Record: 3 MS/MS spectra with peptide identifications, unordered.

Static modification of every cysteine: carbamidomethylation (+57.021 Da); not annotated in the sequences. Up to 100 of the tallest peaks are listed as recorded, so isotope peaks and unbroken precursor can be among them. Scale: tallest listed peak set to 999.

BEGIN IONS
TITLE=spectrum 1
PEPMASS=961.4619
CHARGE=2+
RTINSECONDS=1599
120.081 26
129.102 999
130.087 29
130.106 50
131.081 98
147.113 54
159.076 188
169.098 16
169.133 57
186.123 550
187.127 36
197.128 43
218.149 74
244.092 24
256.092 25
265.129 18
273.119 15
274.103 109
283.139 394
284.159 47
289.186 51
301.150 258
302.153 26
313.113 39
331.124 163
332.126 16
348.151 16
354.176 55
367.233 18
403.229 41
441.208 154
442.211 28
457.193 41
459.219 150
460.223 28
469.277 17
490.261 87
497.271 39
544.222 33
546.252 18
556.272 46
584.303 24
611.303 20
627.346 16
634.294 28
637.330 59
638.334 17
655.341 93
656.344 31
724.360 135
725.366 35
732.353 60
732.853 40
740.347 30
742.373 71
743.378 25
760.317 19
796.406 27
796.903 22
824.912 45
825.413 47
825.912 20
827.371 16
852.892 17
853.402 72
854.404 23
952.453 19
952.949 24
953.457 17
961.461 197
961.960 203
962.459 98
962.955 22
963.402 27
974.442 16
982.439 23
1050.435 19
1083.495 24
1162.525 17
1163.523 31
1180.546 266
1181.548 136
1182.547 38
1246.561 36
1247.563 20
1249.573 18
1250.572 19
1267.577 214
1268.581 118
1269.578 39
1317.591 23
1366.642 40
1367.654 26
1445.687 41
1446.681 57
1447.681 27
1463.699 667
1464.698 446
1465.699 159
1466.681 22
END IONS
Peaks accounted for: y1 +K 147.11, y2 +A 218.15, y3 +A 289.19, y4 +N 403.23, y5 +S 490.26, y6 +F 637.33, y7 +S 724.36, y8 +E 853.40, y9 +E 982.44, y10 +T 1083.50, y11 +P 1180.55, y12 +S 1267.58, y12²⁺ 634.29, y13 +V 1366.64, y14 +P 1463.70, y14²⁺ 732.35, y15²⁺ +K 796.41, y16²⁺ +G 824.91, b2 +SA 159.08, b3 +D 274.10, b4 +G 331.12, b5 +K 459.22, b6 +P 556.27, b7 +V 655.34, b8 +S 742.37, b17²⁺ 852.89, y1-H2O 129.10, y1-NH3 130.09, y11-NH3 1163.52, y12-H2O 1249.57, y14-H2O 1445.69, y14-NH3 1446.68, b3-H2O 256.09, b4-H2O 313.11, b5-H2O 441.21, a2 131.08, a7 627.35, p-H2O²⁺ 952.45, p-NH3²⁺ 952.95, p²⁺ 961.46, internal PV-CO 169.13, internal GK 186.12, internal PV 197.13, internal ADG 244.09, internal SNA 273.12, internal PVS 284.16, internal DGK 301.15, internal PTEE 457.19, internal PTEES 544.22, internal PVSPTE 611.30, imm F 120.08, y1-H2O 13C 130.11, internal GK 13C 187.13, internal DGK 13C 302.15, b4 13C 332.13, b5-H2O 13C 442.21, b5 13C 460.22, y6 13C 638.33, b7 13C 656.34, y7 13C 725.37, y14²⁺ 13C 732.85, b8 13C 743.38, y15²⁺ 13C 796.90, y16²⁺ 13C 825.41, y16²⁺ 13C2 825.91, y8 13C 854.40, p-NH3²⁺ 13C 953.46, p²⁺ 13C 961.96, p²⁺ 13C2 962.46, p²⁺ 13C3 962.96, y11 13C 1181.55, y11 13C2 1182.55, y12-H2O 13C 1250.57, y12 13C 1268.58, y12 13C2 1269.58, y13 13C 1367.65, y14-NH3 13C 1447.68, y14 13C 1464.70, y14 13C2 1465.70
Plausible peptides:
1. SADGKPVSPTEESFSNAAK - high, 99%
Explained intensity: 90% | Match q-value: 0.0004

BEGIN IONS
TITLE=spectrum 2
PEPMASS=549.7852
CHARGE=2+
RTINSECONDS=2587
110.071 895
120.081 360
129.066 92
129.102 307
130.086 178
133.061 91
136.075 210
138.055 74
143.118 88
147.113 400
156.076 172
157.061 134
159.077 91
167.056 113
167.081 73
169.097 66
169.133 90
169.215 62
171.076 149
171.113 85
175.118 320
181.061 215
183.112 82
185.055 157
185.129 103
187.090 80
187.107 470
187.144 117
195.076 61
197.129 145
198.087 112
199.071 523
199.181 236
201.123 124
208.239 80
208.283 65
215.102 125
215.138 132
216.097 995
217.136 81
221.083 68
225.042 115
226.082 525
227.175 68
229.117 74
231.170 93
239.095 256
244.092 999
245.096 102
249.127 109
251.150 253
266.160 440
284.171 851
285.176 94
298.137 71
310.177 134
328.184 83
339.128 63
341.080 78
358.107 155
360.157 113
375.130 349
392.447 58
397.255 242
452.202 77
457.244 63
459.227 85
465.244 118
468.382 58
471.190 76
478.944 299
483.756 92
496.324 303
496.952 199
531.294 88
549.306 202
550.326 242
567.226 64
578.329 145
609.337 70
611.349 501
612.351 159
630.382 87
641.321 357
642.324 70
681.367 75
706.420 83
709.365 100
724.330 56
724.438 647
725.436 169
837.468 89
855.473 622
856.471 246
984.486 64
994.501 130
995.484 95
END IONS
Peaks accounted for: y1 +K 147.11, y2 +H 284.17, y3 +L 397.26, y4 +V 496.32, y5 +D 611.35, y6 +L 724.44, y7 +M 855.47, b2 +NE 244.09, b3 +M 375.13, y1-H2O 129.10, y1-NH3 130.09, y2-H2O 266.16, y6-H2O 706.42, y7-H2O 837.47, y8-H2O²⁺ 483.76, b2-H2O 226.08, b3-NH3 358.11, b4-NH3 471.19, a2 216.10, internal DV-CO 187.11, internal LD-CO 201.12, internal DV 215.10, internal LD 229.12, internal LH 251.15, internal LDV 328.18, internal MLD 360.16, internal MLDV 459.23, internal DVLH 465.24, imm H 110.07, b2 13C 245.10, y2 13C 285.18, y5 13C 612.35, y6 13C 725.44, y7 13C 856.47
Plausible peptides:
1. NEMLDVLHK - high, 99%
Explained intensity: 57% | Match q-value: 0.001

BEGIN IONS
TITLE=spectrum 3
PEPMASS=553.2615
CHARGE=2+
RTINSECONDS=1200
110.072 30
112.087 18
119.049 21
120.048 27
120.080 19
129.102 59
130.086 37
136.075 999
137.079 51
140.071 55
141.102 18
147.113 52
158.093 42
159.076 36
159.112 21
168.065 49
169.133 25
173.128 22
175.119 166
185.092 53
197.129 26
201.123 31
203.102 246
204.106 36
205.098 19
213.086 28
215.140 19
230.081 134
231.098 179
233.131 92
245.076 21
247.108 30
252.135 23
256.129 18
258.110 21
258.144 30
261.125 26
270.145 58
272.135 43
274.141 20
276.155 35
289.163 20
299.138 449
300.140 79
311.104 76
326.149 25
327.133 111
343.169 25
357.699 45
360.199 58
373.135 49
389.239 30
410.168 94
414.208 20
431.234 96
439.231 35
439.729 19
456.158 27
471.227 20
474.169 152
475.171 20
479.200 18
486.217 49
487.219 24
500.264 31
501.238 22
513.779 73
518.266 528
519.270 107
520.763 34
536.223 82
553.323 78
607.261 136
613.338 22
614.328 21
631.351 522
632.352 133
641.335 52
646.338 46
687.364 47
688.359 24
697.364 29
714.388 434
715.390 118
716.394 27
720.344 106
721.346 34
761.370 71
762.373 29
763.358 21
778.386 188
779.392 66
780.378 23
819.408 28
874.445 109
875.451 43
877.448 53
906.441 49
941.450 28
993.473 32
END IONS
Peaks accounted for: y1 +R 175.12, y2 +N 289.16, y3 +A 360.20, y4 +A 431.23, y5 +S 518.27, y6 +I 631.35, y7 +M[Oxidation] 778.39, y8 +Y 941.45, y8²⁺ 471.23, b2 +YY 327.13, b3 +M[Oxidation] 474.17, y1-NH3 158.09, y2-NH3 272.14, y3-NH3 343.17, y4-NH3 414.21, y5-NH3 501.24, y6-H2O 613.34, y6-NH3 614.33, y7-CH4SO 714.39, y8-CH4SO 877.45, y8-CH4SO²⁺ 439.23, b3-CH4SO 410.17, b3-H2O 456.16, a2 299.14, p-CH4SO²⁺ 520.76, internal SA 159.08, internal IS-CO 173.13, internal IS 201.12, internal M[Oxidation]I-CO 233.13, internal M[Oxidation]I 261.13, internal YM[Oxidation] 311.10, imm R-NH3 112.09, imm Y 136.08, imm Y 13C 137.08, a2 13C 300.14, y8-CH4SO²⁺ 13C 439.73, b3 13C 475.17, y5 13C 519.27, y6 13C 632.35, y7-CH4SO 13C 715.39, y7-CH4SO 13C2 716.39, y7 13C 779.39
Plausible peptides:
1. YYM[Oxidation]ISAANR picked at isotope +1 - high, 99%
Explained intensity: 65% | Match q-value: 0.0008

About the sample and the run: The proteins were cleaved with trypsin. Fragment spectra were generated by HCD and measured on Q Exactive.